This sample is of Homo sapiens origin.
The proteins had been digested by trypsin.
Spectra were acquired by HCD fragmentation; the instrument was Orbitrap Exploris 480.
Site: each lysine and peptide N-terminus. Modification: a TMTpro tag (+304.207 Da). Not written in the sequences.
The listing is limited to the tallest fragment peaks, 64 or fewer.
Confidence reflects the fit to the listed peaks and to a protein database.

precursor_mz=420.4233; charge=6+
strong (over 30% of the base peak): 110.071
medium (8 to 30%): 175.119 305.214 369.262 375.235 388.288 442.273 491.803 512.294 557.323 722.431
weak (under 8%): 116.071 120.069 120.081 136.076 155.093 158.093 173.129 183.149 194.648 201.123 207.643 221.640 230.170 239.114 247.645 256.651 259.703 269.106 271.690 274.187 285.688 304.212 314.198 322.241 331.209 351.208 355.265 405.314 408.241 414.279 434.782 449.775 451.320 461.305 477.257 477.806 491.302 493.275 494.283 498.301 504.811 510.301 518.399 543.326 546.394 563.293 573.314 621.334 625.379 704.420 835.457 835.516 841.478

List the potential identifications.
{"KMNMHKIPLHTVR": 0.99}

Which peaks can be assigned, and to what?
ion	m/z
immonium H	110.07
y1-NH3	158.09
TV-CO internal	173.13
y1	175.12
TV internal	201.12
HT internal	239.11
y4-H2O++	247.65
y4++	256.65
MH internal	269.11
y2	274.19
whole tag	305.21
b1++	369.26
y3	375.24
b2++	434.78
b3++	491.80
y4-H2O	494.28
y4	512.29
KI-CO internal	518.40
KI internal	546.39
b4++	557.32
y5	625.38
y6-H2O	704.42
y6	722.43
y7	835.52

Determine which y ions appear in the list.
y1, y2, y3, y4, y5, y6 and y7.